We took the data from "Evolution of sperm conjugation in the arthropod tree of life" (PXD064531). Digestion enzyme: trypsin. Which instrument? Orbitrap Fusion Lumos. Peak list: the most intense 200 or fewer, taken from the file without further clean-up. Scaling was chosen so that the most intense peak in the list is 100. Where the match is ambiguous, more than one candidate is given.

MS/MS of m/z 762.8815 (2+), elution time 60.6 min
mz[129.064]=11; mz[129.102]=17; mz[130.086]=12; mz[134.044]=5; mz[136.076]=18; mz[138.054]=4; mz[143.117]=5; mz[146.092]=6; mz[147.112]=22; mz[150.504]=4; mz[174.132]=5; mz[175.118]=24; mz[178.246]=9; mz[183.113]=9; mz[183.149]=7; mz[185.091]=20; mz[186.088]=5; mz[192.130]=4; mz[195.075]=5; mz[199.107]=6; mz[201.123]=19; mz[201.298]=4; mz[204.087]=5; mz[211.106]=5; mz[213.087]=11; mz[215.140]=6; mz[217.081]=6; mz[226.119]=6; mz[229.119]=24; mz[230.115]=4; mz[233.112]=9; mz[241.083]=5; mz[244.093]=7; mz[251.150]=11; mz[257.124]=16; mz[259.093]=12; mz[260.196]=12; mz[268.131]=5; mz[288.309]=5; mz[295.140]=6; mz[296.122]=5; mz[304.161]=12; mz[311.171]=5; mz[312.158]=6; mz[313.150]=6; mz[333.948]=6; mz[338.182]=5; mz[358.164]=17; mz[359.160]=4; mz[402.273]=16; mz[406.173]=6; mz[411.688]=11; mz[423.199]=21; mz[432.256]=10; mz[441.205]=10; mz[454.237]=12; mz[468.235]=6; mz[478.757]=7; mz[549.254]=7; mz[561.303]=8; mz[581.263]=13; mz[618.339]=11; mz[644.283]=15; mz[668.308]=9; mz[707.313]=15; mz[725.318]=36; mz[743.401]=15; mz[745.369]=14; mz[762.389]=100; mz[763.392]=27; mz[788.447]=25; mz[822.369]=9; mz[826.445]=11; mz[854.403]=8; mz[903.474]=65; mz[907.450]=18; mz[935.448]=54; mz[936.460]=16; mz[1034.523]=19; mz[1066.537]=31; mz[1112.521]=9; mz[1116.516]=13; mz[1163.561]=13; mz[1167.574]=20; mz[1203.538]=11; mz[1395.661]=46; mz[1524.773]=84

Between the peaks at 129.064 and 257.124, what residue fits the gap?
Subtraction gives 128.060, which matches the residue mass of glutamine (Q) (128.059).

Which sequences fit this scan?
{"AGQTTYN(+0.98)GLTDAAIK": 0.99}

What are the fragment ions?
147.112 [y1], 260.196 [y2], 402.273 [y4], 618.339 [y6], 788.447 [y8], 903.474 [y9], 1066.537 [y10], 1167.574 [y11], 129.064 [b2], 257.124 [b3], 358.164 [b4], 129.102 [y1-H2O], 130.086 [y1-NH3], 441.205 [b5-H2O], 136.076 [Imm-Y]

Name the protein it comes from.
EF-hand domain-containing protein (g.39558, A0A1B6GVS6, Cuerna arida), residues 557 to 571 (other genes whose proteins hold it: 1).